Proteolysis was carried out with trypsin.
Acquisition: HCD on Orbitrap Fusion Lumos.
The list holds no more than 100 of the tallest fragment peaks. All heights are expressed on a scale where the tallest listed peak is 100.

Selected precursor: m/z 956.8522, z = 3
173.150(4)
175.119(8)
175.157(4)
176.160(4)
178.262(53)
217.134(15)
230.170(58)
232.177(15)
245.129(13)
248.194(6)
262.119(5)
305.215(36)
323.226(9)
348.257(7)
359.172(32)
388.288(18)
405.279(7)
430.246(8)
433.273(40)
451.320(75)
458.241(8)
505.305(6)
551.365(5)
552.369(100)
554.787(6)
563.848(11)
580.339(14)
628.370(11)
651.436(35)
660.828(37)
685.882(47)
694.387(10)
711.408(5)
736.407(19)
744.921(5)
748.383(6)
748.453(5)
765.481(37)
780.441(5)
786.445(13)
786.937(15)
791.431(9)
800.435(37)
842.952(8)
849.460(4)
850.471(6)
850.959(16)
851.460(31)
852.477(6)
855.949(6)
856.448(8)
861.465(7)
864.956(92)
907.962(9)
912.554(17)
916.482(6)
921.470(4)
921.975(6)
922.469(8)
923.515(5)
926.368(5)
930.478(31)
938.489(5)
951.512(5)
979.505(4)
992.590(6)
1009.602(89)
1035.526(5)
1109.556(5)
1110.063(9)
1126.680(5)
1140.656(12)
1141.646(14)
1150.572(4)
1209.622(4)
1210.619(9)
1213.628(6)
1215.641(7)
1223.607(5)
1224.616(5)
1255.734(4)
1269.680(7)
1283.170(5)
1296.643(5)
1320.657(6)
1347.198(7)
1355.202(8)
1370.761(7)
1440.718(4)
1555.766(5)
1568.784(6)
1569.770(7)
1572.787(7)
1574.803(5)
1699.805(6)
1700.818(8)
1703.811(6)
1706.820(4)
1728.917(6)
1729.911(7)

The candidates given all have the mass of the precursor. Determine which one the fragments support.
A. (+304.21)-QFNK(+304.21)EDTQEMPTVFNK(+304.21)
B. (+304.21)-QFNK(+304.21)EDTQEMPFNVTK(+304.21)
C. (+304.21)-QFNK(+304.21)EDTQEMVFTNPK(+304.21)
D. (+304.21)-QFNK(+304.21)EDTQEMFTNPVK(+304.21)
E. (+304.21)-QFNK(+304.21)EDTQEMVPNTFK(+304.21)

Choice B ((+304.21)-QFNK(+304.21)EDTQEMPFNVTK(+304.21)). How many b and y ions does each candidate match? 21 for A, 25 for B, 20 for C, 20 for D and 20 for E.

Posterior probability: 99%
Peak identities: 451.320: y1+; 552.369: y2+; 651.436: y3+; 765.481: y4+; 912.554: y5+; 1009.602: y6+; 505.305: y6++; 1140.656: y7+; 1269.680: y8+; 433.273: b1+; 580.339: b2+; 694.387: b3+; 1126.680: b4+; 563.848: b4++; 1255.734: b5+; 628.370: b5++; 1370.761: b6+; 685.882: b6++; 736.407: b7++; 800.435: b8++; 1728.917: b9+; 864.956: b9++; 930.478: b10++; 1109.556: b13++; 1209.622: b15++; 748.453: y4-NH3+; 791.431: b8-H2O++; 855.949: b9-H2O++; 856.448: b9-NH3++; 921.470: b10-H2O++; 921.975: b10-NH3++; 1150.572: b14-NH3++; 405.279: a1+; 217.134: internal PF-CO; 245.129: internal PF; 262.119: internal FN; 359.172: internal PFN; 458.241: internal PFNV; 305.215: cleaved tag; 1110.063: b13++ M+1; 1729.911: b9+ M+1